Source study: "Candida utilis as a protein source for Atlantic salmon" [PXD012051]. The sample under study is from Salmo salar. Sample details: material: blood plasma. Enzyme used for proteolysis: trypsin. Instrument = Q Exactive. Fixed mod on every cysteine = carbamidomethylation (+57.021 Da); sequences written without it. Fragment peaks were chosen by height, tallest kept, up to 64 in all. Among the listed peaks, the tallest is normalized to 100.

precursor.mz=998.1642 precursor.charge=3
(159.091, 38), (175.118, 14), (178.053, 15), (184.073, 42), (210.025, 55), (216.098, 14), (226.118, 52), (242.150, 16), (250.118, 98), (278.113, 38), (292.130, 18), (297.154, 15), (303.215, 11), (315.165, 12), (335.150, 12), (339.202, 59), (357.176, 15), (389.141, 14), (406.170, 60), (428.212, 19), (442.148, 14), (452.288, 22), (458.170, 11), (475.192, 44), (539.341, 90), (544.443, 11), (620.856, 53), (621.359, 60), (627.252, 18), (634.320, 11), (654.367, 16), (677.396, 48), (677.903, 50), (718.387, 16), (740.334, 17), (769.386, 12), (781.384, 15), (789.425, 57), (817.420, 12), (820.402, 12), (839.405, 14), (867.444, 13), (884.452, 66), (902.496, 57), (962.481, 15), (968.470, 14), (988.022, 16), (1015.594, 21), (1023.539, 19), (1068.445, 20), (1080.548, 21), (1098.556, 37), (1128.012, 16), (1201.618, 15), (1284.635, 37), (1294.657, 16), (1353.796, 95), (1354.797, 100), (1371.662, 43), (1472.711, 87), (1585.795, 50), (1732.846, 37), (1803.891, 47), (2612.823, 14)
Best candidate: NYQSVLQDAGLAFITSWVDTEDHVRK
Probability: 0.99
Mods: none | Calculated mass: 2991.4726 Da | Precursor error: -0.6 ppm | Matched intensity: 46% | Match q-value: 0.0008
Assigned peaks:
250.118 a2
539.341 y4
1472.711 y12
884.452 y7
406.170 b3
1585.795 y13
1803.891 y15
475.192 b4-H2O
1371.662 y11
278.113 b2
159.091 imm W
1732.846 y14
1284.635 y10
1098.556 y9
1080.548 y19++
428.212 int(LQDA)
292.130 int(YQ)
242.150 int(LQ)
654.367 y5
357.176 int(LQD)
297.154 int(QSV-H2O)
389.141 b3-NH3
216.098 int(QS)
867.444 y7-NH3
315.165 int(QSV)
303.215 y2